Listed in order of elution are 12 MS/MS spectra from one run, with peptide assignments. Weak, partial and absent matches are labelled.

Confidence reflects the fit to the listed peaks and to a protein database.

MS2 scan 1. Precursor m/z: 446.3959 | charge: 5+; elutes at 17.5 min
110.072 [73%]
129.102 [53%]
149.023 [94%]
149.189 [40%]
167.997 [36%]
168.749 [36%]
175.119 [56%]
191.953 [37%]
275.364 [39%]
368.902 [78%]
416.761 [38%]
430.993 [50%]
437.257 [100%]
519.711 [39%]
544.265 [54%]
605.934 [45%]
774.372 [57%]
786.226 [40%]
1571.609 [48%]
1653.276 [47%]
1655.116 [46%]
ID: unknown
Precursor neutral mass: 2226.943 Da

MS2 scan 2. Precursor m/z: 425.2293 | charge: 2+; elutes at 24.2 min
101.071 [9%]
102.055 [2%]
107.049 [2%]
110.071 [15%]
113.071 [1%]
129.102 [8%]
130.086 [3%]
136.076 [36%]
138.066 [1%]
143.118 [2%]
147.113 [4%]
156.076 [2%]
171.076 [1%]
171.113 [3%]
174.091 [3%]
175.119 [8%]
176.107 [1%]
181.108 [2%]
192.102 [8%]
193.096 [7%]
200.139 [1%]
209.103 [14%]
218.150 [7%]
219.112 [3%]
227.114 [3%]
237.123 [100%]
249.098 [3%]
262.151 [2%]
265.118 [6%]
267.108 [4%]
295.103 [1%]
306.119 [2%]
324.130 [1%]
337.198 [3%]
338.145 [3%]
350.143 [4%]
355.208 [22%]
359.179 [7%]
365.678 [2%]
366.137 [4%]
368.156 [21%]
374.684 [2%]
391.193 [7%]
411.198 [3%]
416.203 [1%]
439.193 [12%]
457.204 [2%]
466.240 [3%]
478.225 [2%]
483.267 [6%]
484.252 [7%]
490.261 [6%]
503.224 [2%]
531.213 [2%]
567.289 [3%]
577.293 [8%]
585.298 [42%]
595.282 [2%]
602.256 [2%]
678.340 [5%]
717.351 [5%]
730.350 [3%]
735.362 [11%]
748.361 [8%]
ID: LGTSVSER via the M+1 peak
Assignment confidence: very likely
Could also be: none
Share of listed intensity explained: 34%
Precursor neutral mass: 848.444 Da (M+1 peak)
Order not fixed by the main ion series: S6-E7
Fragment matches:
175.119 y1+
391.193 y3+
490.261 y4+
577.293 y5+
678.340 y6+
735.362 y7+
171.113 b2+
237.123 y4-NH3++
717.351 y7-H2O+
359.179 y7-H2O++
143.118 a2+
102.055 imm. E

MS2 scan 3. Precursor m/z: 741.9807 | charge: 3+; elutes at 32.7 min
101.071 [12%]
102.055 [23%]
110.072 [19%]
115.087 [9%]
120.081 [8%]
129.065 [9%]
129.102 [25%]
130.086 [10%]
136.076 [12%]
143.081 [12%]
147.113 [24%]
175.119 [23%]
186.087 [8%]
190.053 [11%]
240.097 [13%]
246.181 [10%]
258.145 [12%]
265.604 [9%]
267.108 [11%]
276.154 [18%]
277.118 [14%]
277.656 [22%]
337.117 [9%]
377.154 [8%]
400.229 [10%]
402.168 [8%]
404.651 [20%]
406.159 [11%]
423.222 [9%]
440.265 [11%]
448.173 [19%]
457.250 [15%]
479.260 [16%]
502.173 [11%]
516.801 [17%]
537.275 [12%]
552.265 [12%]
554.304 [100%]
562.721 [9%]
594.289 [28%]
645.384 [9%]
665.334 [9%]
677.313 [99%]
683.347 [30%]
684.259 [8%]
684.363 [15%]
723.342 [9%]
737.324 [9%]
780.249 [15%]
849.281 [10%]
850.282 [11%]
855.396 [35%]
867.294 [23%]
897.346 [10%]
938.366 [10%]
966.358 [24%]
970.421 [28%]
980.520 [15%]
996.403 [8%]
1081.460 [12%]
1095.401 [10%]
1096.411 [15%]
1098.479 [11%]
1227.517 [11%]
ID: no confident match
Precursor neutral mass: 2222.920 Da

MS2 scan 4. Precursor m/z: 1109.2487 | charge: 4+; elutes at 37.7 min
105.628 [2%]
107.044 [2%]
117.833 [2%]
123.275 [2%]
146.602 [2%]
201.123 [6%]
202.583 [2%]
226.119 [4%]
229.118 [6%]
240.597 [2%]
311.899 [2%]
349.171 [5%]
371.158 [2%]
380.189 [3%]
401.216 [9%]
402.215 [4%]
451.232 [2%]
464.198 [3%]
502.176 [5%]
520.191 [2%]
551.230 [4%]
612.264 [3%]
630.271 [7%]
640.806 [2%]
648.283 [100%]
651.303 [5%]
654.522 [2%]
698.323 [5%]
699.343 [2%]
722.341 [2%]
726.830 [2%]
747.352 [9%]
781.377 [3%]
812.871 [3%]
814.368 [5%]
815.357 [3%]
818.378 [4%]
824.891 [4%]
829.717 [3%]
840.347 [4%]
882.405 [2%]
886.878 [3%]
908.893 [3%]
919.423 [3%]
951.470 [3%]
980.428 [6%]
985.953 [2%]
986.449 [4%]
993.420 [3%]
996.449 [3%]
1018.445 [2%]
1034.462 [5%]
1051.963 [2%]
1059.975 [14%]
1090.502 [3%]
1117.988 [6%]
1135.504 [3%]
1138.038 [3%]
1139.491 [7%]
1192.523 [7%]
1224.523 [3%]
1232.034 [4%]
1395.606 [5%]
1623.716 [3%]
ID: no reliable match
Precursor neutral mass: 4432.966 Da

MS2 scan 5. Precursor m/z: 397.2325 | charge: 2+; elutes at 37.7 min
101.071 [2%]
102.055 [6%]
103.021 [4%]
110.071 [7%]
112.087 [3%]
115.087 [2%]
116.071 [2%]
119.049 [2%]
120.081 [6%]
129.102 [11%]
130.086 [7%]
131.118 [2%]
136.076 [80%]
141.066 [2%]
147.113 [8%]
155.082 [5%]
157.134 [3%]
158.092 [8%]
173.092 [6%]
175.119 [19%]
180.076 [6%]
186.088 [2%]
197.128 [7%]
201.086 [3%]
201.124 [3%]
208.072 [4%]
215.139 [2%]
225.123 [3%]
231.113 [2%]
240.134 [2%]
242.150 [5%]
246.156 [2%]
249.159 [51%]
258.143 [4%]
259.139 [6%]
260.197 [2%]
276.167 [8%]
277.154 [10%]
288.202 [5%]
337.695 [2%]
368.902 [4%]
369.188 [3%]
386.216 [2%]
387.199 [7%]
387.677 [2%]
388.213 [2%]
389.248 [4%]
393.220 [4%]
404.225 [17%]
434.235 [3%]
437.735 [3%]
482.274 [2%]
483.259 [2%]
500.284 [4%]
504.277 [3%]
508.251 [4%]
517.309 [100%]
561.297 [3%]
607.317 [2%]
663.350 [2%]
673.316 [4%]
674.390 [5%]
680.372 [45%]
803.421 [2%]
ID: no peptide assigned
Precursor neutral mass: 792.450 Da

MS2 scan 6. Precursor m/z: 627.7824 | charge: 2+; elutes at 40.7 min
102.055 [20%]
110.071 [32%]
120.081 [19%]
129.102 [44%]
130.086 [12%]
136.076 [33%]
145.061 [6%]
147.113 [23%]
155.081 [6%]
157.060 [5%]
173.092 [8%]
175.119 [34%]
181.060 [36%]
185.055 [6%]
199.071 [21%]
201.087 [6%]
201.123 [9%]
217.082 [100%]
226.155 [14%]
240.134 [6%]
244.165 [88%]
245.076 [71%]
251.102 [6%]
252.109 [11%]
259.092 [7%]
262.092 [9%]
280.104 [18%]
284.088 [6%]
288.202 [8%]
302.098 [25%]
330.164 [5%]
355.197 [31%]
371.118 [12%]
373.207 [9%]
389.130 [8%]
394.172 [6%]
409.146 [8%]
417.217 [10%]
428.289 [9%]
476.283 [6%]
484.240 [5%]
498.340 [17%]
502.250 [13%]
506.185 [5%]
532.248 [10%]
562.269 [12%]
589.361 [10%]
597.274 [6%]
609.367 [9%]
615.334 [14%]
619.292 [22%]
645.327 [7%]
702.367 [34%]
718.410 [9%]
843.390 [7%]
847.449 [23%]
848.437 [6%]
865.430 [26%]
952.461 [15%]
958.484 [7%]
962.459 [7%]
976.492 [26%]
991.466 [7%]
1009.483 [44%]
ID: not identified
Precursor neutral mass: 1253.550 Da

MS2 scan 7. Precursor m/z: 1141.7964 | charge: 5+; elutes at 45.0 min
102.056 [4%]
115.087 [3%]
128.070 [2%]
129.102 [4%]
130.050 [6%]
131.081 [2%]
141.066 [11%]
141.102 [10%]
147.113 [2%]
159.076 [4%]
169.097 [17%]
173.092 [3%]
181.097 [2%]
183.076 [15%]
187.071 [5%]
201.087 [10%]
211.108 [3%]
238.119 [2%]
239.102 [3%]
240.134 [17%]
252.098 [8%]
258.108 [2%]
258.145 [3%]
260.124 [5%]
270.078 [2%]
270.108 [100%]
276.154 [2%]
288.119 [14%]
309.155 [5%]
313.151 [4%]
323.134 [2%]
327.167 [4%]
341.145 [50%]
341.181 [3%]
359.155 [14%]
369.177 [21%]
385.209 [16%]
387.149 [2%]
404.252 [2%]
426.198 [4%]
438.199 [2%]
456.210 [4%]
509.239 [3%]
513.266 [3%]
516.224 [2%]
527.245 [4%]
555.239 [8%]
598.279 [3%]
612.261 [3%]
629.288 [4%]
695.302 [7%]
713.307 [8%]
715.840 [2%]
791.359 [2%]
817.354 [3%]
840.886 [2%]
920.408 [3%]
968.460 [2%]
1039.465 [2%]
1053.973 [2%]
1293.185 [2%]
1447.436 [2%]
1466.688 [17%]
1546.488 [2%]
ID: no confident match
Precursor neutral mass: 5703.946 Da

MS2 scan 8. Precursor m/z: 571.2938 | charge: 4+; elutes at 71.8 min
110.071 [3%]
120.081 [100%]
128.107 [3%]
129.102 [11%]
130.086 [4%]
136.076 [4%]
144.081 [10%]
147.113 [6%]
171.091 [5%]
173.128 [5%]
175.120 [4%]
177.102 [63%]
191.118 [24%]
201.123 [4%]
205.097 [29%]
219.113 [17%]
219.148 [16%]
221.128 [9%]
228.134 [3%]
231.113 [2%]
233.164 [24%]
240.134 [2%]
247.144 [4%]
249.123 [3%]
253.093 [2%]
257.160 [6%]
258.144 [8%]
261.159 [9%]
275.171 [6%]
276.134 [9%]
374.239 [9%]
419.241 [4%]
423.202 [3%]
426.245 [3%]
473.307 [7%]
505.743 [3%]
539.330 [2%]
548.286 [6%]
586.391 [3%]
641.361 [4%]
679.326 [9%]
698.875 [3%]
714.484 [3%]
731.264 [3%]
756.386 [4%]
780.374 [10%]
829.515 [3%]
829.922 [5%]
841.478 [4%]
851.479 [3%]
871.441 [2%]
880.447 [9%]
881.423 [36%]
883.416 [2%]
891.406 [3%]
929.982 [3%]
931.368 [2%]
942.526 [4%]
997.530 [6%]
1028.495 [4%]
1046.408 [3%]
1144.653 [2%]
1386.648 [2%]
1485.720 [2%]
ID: no peptide assigned
Precursor neutral mass: 2281.146 Da

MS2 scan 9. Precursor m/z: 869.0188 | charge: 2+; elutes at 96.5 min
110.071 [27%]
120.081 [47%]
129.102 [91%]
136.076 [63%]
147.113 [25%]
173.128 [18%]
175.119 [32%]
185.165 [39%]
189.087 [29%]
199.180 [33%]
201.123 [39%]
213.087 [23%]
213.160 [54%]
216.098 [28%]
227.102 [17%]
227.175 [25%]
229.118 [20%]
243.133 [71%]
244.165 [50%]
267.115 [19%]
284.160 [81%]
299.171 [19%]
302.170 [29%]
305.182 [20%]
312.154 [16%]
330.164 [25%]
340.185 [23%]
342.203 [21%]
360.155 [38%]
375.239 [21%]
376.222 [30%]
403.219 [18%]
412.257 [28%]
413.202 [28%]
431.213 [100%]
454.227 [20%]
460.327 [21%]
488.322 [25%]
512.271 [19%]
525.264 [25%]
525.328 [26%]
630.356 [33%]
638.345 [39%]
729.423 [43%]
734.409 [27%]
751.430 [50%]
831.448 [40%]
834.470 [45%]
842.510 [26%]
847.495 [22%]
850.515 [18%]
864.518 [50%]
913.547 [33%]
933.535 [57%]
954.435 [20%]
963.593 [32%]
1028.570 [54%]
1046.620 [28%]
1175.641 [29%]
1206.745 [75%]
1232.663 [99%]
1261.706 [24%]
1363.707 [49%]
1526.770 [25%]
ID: no peptide assigned
Precursor neutral mass: 1736.023 Da
Several fragments fit a peptide of similar m/z: LVYMGFDALVAEAALR (2+, m/z 869.96): y1+ 175.119, b2+ 213.160, b3+ 376.222, y6+ 630.356, y7+ 729.423, y8+ 842.510, y9+ 913.547, y10+ 1028.570, y11+ 1175.641, y12+ 1232.663, y13+ 1363.707, y14+ 1526.770

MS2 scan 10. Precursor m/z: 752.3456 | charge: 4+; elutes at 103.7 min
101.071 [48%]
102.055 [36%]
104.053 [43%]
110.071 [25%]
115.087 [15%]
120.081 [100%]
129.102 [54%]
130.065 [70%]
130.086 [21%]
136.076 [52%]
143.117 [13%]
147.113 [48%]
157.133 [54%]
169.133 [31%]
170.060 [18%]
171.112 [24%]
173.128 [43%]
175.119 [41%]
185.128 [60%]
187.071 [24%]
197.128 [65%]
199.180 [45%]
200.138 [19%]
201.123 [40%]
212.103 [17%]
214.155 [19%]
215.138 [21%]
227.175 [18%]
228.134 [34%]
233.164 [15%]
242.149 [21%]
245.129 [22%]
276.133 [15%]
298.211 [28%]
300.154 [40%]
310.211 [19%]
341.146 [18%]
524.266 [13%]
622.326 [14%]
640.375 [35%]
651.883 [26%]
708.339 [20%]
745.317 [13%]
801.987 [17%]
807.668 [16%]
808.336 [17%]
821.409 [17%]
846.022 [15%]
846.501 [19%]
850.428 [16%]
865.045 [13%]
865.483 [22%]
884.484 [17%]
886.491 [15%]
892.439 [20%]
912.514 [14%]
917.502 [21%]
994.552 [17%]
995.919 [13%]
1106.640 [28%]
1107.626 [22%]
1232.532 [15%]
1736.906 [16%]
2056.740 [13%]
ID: no peptide assigned
Precursor neutral mass: 3005.353 Da

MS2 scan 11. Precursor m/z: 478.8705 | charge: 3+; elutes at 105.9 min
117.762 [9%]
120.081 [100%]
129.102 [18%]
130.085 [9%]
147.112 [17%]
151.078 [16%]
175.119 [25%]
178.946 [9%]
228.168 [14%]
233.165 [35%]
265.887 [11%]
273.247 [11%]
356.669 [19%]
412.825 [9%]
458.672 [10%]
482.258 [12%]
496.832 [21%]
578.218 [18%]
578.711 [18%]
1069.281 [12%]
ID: no confident match
Precursor neutral mass: 1433.590 Da

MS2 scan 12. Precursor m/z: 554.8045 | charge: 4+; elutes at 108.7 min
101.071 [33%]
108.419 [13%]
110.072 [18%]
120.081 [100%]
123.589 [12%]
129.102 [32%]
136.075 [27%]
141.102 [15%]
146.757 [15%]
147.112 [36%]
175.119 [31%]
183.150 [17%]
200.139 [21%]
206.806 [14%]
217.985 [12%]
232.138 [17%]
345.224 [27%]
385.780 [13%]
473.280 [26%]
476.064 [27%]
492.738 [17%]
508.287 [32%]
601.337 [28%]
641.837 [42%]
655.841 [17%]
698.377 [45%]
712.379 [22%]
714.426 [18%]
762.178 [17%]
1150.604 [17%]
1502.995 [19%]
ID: not identified
Precursor neutral mass: 2215.189 Da

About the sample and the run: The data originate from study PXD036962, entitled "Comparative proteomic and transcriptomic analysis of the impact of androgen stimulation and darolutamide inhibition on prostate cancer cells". Source species: Homo sapiens. Recorded for this sample: strain: VCaP; material: prostate cancer cell line. Digestion protease: trypsin. The peptide ions were fragmented by HCD; the mass spectrometer was Q Exactive Plus.